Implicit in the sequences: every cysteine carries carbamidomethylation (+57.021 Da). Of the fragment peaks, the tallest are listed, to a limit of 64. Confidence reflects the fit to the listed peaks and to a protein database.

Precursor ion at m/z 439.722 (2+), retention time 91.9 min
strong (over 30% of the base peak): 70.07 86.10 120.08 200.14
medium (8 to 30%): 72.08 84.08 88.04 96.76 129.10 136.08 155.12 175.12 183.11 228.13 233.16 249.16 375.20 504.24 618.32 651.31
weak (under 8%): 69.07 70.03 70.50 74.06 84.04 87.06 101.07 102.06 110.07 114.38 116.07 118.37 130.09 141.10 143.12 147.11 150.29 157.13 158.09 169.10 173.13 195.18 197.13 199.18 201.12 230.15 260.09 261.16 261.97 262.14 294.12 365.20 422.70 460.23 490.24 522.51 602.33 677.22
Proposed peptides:
1) NIFEAER [75%]
Observed mass: 877.429 Da
Fragment annotation:
175.12 → y1
651.31 → y5
228.13 → b2
375.20 → b3
504.24 → b4
158.09 → y1-NH3
87.06 → a1
200.14 → a2
233.16 → int. IF-CO
261.16 → int. IF
84.04 → imm E-H2O
86.10 → imm L/I
102.06 → imm E
120.08 → imm F

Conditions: Taxon: Trichoplax sp. H2. Conditions of this sample: material: whole animals. Proteins were cut into peptides with trypsin. Acquisition details: instrument Q Exactive, fragmentation HCD.